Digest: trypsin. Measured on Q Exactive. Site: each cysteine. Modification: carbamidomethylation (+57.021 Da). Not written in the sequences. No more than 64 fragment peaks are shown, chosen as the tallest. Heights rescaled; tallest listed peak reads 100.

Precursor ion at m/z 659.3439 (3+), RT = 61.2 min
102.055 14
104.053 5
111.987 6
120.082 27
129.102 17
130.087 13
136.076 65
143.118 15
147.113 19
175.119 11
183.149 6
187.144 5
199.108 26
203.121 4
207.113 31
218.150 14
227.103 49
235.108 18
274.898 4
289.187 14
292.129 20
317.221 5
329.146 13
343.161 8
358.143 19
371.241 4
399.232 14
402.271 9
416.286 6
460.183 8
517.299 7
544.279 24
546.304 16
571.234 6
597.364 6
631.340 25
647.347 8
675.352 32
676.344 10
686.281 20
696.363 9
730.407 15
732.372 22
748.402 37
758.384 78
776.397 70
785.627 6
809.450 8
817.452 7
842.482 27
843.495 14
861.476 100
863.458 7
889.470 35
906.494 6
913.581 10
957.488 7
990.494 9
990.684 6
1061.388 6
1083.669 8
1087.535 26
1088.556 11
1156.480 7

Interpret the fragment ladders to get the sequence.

Precursor m/z 659.3439, charge 3+, neutral mass 1975.010 Da.

The y series goes from the C-terminus, and its starting value is water plus a proton (19.018):
y1 147.113: +128.095 = K
y2 218.150: +71.037 = A
y3 289.187: +71.037 = A
y4 402.271: +113.084 = L/I
y5 517.299: +115.028 = D
y6 631.340: +114.041 = N
y7 730.407: +99.067 = V
y9 990.494: +260.087 = a gap consistent with E + M
y10 1087.535: +97.041 = P
MH+ exceeds the last y ion by 888.48, corresponding to residues not identified by this step

b ions read from the N-terminal end; the starting point is a proton (1.007):
b? 399.232: +398.225 = residues not identified by this step
b? 546.304: +147.072 = F
b? 675.352: +129.048 = E
b? 776.397: +101.045 = T
b? 889.470: +113.073 = L/I

Together the steps give <gap 398.225>FETLP<gap 260.087>VNDLAAK, with each open stretch written as its mass. L is written for L/I.

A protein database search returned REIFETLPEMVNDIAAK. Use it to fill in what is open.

398.225 Da is REI, whose residues add up to 398.228.
260.087 Da is EM, whose residues add up to 260.083.
Whole peptide: calculated 1975.008 Da, measured 1975.010.

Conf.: high
Explained peaks: y1+ 147.113 | y2+ 218.150 | y3+ 289.187 | y4+ 402.271 | y5+ 517.299 | y6+ 631.340 | y7+ 730.407 | y9+ 990.494 | y10+ 1087.535 | y10++ 544.279 | b3+ 399.232 | b4+ 546.304 | b5+ 675.352 | b6+ 776.397 | b7+ 889.470 | y1-H2O+ 129.102 | y1-NH3+ 130.087 | b6-H2O+ 758.384 | a3+ 371.241 | a5+ 647.347 | a6+ 748.402 | int. VND 329.146 | int. NDI 343.161 | int. PEM 358.143 | int. MVND 460.183 | int. PEMVND 686.281 | Imm-E 102.055 | Imm-M 104.053 | Imm-F 120.082